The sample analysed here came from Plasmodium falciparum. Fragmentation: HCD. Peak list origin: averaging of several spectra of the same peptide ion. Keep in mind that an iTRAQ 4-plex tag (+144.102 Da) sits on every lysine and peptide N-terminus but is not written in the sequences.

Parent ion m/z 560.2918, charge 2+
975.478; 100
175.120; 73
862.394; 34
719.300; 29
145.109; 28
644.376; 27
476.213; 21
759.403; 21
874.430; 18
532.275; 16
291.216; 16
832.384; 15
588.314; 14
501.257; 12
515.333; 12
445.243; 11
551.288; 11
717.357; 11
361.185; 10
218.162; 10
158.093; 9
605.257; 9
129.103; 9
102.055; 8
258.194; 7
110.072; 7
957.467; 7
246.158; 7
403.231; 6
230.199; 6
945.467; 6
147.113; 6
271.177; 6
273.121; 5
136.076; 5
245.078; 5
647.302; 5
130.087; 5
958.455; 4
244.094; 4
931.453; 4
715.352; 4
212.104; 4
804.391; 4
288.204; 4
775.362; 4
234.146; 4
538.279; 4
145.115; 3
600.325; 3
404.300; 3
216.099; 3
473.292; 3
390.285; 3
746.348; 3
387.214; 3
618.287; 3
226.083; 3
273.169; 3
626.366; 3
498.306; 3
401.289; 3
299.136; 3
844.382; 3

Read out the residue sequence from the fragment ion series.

The precursor at m/z 560.2918, charge 2+, has a neutral mass of 1118.569 Da.

Start at 19.018 (water plus a proton) and follow the y series from the C-terminus:
y1 175.120: +156.102 = R
y2 288.204: +113.084 = L/I
y3 401.289: +113.085 = L/I
y4 515.333: +114.044 = N
y5 644.376: +129.043 = E
y6 759.403: +115.027 = D
y7 874.430: +115.027 = D
Delta (MH+ - last y): 245.15 = T with the terminal +144.10

b ladder from the N-terminus, baseline proton = 1.007:
b1 246.158: +245.151 = T with the terminal +144.10
b2 361.185: +115.027 = D
b3 476.213: +115.028 = D
b4 605.257: +129.044 = E
b5 719.300: +114.043 = N
b6 832.384: +113.084 = L/I
b7 945.467: +113.083 = L/I
From the end of the b ladder to the whole peptide (MH+, less water): 156.10 = R

Matched to TDDENLIR, 1118.569 Da calc. Caveat: nothing in these steps tells L from I.

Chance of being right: 99%
Assignments:
102.06: imm. E
145.11: intact tag
158.09: y(1)-NH3
175.12: y(1)
216.10: internal EN-CO
218.16: a(1)
226.08: internal EN-H2O
244.09: internal EN
245.08: internal DE
246.16: b(1)
271.18: y(2)-NH3
288.20: y(2)
361.19: b(2)
401.29: y(3)
476.21: b(3)
498.31: y(4)-NH3
515.33: y(4)
551.29: p-H2O++
605.26: b(4)
626.37: y(5)-H2O
644.38: y(5)
719.30: b(5)
759.40: y(6)
804.39: a(6)
832.38: b(6)
874.43: y(7)
945.47: b(7)